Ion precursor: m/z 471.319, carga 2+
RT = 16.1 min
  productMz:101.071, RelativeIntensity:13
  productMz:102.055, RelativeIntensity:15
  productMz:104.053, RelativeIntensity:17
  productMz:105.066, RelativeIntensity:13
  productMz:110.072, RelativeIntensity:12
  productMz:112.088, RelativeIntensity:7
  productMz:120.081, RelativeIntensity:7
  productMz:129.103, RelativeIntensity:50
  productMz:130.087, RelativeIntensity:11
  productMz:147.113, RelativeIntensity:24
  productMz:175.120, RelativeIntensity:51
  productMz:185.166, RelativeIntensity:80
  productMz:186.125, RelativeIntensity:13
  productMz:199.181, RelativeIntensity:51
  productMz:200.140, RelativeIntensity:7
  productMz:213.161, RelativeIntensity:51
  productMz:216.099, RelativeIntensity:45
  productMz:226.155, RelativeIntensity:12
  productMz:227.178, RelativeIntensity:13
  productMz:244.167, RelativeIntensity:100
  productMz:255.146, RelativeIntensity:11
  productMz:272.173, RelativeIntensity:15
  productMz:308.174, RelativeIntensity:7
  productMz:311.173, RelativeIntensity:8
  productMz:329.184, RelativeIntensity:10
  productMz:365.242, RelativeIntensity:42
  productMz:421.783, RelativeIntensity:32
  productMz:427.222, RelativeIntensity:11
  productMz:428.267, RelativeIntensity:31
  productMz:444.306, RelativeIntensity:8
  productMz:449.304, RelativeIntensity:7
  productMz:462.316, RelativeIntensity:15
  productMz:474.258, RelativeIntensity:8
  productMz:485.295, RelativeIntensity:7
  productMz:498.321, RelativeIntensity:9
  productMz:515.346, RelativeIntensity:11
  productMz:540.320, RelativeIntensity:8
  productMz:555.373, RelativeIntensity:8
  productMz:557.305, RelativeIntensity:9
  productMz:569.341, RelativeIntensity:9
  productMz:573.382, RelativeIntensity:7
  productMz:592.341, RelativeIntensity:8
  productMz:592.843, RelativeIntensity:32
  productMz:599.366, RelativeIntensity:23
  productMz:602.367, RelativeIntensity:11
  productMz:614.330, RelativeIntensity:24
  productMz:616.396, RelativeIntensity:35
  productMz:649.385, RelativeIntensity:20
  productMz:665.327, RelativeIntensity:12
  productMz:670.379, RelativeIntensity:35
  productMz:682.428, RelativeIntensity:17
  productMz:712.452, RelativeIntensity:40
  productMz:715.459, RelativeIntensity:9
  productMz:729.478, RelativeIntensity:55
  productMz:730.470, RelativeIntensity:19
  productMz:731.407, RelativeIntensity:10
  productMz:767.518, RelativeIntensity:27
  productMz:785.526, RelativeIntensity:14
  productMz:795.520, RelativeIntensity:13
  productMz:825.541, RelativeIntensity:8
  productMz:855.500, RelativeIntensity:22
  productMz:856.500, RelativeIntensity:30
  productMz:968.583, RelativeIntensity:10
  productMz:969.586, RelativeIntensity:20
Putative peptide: VILTAIRR
Estimated confidence: 99%
PTMs: none; Calculated mass: 940.6182 Da; Cleavages seen: 6 of 7; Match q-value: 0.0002; Precursor neutral mass: 940.623 Da; Residues whose order the peaks leave open: I6-R7
Peak assignments: 112.088 -> imm R-NH3; 175.120 -> y1; 185.166 -> a2; 213.161 -> b2; 365.242 -> y6(2+); 421.783 -> y7(2+); 444.306 -> y3; 462.316 -> prec-H2O(2+); 515.346 -> y4; 599.366 -> y5-NH3; 616.396 -> y5; 712.452 -> y6-NH3; 729.478 -> y6; 767.518 -> b7; 825.541 -> y7-NH3
Probable second peptide in the scan: ILSQIGKPVTEPK [z=3] - 147.113 -> y1; 227.178 -> b2; 244.167 -> y2; 474.258 -> y4; 670.379 -> y6; 855.500 -> y8; 968.583 -> y9

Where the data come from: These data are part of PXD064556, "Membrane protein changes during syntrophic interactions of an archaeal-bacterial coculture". Species listed for the study: Nitratidesulfovibrio vulgaris str. Hildenborough and Methanococcus maripaludis S2. Sample conditions: material: whole cells; medium: CCMA medium, anaerobic, 37 °C; time: stationary phase. Protease used: trypsin. MS/MS on Orbitrap Exploris 480, fragmentation by HCD.